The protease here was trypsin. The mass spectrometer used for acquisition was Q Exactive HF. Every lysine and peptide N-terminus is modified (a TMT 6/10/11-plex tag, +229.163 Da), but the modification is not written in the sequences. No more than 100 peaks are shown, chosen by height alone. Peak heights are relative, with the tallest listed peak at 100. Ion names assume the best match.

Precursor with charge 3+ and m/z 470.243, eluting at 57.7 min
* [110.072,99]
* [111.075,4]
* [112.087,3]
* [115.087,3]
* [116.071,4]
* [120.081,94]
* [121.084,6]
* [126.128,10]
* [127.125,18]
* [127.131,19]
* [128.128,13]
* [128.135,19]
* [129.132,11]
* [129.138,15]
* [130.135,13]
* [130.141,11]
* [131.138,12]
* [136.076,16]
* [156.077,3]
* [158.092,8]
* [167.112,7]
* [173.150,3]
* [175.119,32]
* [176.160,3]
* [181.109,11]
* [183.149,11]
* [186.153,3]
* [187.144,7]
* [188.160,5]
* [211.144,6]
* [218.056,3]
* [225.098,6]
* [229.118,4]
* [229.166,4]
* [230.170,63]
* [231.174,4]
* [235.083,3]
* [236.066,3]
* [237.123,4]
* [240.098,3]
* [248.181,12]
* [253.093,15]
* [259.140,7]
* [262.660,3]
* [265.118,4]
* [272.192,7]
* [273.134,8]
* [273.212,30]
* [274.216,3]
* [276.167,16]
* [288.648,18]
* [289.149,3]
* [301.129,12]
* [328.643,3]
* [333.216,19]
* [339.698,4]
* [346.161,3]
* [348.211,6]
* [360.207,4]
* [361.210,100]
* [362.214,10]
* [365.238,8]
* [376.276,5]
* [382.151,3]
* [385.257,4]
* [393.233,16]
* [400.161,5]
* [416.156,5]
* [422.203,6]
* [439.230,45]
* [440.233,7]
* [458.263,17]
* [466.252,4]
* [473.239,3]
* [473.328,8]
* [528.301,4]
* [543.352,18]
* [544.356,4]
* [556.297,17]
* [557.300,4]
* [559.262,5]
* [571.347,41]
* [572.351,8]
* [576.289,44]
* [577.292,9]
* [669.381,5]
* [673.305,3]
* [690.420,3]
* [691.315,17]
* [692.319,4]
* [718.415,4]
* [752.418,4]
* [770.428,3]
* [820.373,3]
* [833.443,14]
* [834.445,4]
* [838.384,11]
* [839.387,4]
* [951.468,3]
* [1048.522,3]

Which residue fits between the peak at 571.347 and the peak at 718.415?
The peaks are 147.068 apart, matching phenylalanine (F) with residue mass 147.068.

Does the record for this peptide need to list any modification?
No reportable modification.

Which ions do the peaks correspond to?
110.072 -> H immonium | 111.075 -> H immonium isotope | 112.087 -> R-NH3 immonium | 120.081 -> F immonium | 121.084 -> F immonium isotope | 126.128 -> reporter ion | 127.125 -> reporter ion | 127.131 -> reporter ion | 128.128 -> reporter ion | 128.135 -> reporter ion | 129.132 -> reporter ion | 129.138 -> reporter ion | 130.135 -> reporter ion | 130.141 -> reporter ion | 131.138 -> reporter ion | 136.076 -> Y immonium | 158.092 -> y1-NH3+ | 175.119 -> y1+ | 183.149 -> internal PL-CO | 211.144 -> internal PL | 225.098 -> internal DH-CO | 230.170 -> intact tag | 231.174 -> intact tag isotope | 237.123 -> internal YT-CO | 253.093 -> internal DH | 259.140 -> y2-NH3+ | 265.118 -> internal YT | 273.134 -> internal HY-CO | 276.167 -> y2+ | 288.648 -> y4++ | 289.149 -> y4++ isotope | 301.129 -> internal HY | 333.216 -> a1+ | 346.161 -> y5++ | 361.210 -> b1+ | 362.214 -> b1+ isotope | 400.161 -> internal FDH | 416.156 -> internal DHY | 422.203 -> y3-NH3+ | 439.230 -> y3+ | 440.233 -> y3+ isotope | 458.263 -> b2+ | 473.239 -> internal PLFD | 543.352 -> a3+ | 544.356 -> a3+ isotope | 559.262 -> y4-NH3+ | 571.347 -> b3+ | 572.351 -> b3+ isotope | 576.289 -> y4+ | 577.292 -> y4+ isotope | 673.305 -> y5-H2O+ | 690.420 -> a4+ | 691.315 -> y5+ | 692.319 -> y5+ isotope | 718.415 -> b4+ | 820.373 -> y6-H2O+ | 833.443 -> b5+ | 834.445 -> b5+ isotope | 838.384 -> y6+ | 839.387 -> y6+ isotope | 951.468 -> y7+ | 1048.522 -> y8+

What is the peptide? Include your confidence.
1) MPLFDHYTR [99%]

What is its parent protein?
Cytosol aminopeptidase (LAP3, A0A3Q2HRL1), residues 458 to 466 (not unique: other genes encoding it, 1).